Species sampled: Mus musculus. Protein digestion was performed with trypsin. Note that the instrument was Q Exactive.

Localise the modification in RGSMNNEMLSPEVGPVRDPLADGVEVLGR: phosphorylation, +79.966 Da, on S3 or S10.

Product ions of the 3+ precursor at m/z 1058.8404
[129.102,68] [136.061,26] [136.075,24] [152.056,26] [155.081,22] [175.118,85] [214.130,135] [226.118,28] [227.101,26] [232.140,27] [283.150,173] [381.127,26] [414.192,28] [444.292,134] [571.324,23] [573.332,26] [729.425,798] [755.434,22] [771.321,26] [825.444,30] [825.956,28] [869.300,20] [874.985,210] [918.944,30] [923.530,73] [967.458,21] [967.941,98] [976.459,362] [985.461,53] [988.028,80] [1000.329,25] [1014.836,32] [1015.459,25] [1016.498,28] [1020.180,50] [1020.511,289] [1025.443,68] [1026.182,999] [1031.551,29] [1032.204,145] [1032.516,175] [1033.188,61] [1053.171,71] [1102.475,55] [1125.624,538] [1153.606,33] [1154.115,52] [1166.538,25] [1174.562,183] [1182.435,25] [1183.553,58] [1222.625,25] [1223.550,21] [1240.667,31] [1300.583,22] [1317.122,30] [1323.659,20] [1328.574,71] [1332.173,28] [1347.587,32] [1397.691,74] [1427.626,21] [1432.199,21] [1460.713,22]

It sits on S3: RGS(ph)MNNEMLSPEVGPVRDPLADGVEVLGR. S3, not S10, is consistent with y20++ at 1031.551, y22++ at 1153.606 and y26++ at 1397.691.

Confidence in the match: 0.99
Fragment assignments:
ion	m/z
internal GP	155.081
y1	175.118
b2	214.130
internal PE	227.101
y2	232.140
b3-H3PO4	283.150
b3	381.127
b4-H3PO4	414.192
y4	444.292
y5	573.332
y7	729.425
b7-H3PO4	771.321
y16++	825.444
b7	869.300
y17++	874.985
b17-H3PO4++	918.944
b17++	967.941
b18-H3PO4++	976.459
y19++	988.028
b8	1000.329
b9-H3PO4	1015.459
b18++	1025.443
precursor-H3PO4+++	1026.182
y20++	1031.551
precursor-NH3+++	1053.171
b10-H3PO4	1102.475
y11	1125.624
y22++	1153.606
y22++ iso1	1154.115
b22-H3PO4++	1174.562
b10-H2O	1182.435
y12-H2O	1222.625
b22++	1223.550
y12	1240.667
b25-H3PO4++	1317.122
y25-NH3++	1323.659
b12-H3PO4	1328.574
y25++	1332.173
y26++	1397.691
b13-H3PO4	1427.626
y27-H3PO4++	1432.199
y28-H3PO4++	1460.713